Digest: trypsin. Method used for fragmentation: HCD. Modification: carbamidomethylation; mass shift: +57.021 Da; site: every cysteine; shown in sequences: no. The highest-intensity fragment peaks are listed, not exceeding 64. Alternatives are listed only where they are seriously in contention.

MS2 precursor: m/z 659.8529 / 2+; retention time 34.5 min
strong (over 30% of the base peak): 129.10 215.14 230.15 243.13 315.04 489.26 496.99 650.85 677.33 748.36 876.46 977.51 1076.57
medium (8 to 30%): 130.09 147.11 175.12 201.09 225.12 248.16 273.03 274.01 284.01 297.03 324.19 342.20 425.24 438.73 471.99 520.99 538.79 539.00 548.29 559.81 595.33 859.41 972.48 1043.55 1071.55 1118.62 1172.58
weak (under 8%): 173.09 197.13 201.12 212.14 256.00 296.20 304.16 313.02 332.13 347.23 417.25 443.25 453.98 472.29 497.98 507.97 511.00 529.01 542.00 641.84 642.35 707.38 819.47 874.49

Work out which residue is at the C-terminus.
R = arginine.

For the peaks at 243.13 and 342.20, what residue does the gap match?
The interval measures 99.07 and matches valine (V), residue mass 99.07.

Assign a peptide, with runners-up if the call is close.
- ELVTKAEMLER: 99%

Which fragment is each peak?
173.09	AE-CO internal
175.12	y1
201.09	AE internal
201.12	VT internal
212.14	TK-H2O internal
215.14	a2
225.12	b2-H2O
230.15	TK internal
243.13	b2
304.16	y2
324.19	b3-H2O
332.13	AEM internal
342.20	b3
417.25	y3
425.24	b4-H2O
438.73	y7²⁺
443.25	b4
489.26	y8²⁺
538.79	y9²⁺
548.29	y4
595.33	y10²⁺
650.85	p-H2O²⁺
677.33	y5
748.36	y6
876.46	y7
977.51	y8
1076.57	y9

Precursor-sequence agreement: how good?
-3.8 ppm, based on a calculated m/z of 659.8554.